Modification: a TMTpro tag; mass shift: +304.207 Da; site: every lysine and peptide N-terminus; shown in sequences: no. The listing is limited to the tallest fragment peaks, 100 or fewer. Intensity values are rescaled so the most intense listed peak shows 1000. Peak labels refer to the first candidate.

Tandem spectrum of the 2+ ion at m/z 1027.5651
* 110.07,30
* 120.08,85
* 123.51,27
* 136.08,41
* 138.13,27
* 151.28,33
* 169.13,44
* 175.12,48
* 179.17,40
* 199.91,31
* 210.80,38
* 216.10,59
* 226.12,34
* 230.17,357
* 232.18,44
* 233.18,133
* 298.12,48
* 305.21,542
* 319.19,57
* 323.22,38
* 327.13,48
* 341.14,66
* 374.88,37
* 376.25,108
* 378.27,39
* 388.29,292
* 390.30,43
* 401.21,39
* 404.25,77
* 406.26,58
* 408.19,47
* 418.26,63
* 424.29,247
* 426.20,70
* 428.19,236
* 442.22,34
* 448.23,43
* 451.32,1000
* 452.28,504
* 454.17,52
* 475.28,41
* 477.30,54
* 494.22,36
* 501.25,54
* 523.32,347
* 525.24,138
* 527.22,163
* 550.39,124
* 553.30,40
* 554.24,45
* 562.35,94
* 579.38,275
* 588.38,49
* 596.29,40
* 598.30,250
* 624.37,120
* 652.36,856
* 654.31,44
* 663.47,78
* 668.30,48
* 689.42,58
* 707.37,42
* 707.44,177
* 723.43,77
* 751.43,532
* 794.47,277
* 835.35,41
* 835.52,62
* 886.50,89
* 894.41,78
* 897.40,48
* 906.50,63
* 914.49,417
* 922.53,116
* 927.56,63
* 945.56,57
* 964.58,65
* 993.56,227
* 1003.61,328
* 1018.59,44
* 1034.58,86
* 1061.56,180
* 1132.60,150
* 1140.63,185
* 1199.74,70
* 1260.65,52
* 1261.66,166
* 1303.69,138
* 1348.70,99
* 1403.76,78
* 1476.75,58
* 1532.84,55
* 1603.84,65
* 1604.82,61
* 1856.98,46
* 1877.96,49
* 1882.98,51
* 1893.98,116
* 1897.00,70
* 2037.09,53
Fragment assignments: 451.32: y1 +K; 579.38: y2 +Q; 707.44: y3 +Q; 794.47: y4 +S; 922.53: y5 +Q; 993.56: y6 +A; 1140.63: y7 +F; 1303.69: y8 +Y; 452.28: b1 +F; 523.32: b2 +A; 652.36: b3 +E; 751.43: b4 +V; 914.49: b5 +Y; 1061.56: b6 +F; 1132.60: b7 +A; 1260.65: b8 +Q; 562.35: y2-NH3; 689.42: y3-H2O; 424.29: a1; 624.37: a3; 723.43: a4; 886.50: a5; 216.10: int QS; 120.08: F immonium; 136.08: Y immonium; 305.21: cleaved tag
Best match: FAEVYFAQSQQK
Match confidence: 99%
Mods: only the fixed ones
Formula: C83[13C]14H146N18[15N]4O26
Calculated mass: 2053.1130 Da
Precursor mass error: +1.3 ppm
Bond coverage: 11 of 11
Protein: Malectin (Mlec, Q6ZQI3)
Protein positions: 126-137
Taxon: Mus musculus
Measured neutral mass: 2053.116 Da
Stretches of unproven order: none

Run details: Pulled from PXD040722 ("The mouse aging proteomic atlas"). Origin (species): Mus musculus. The sample: strain: C57BL/6J; genotype: wild type; mixed in run: ages 6, 15, 24 and 30 months. The digest was prepared with trypsin. The peptides were measured on Orbitrap Fusion Lumos.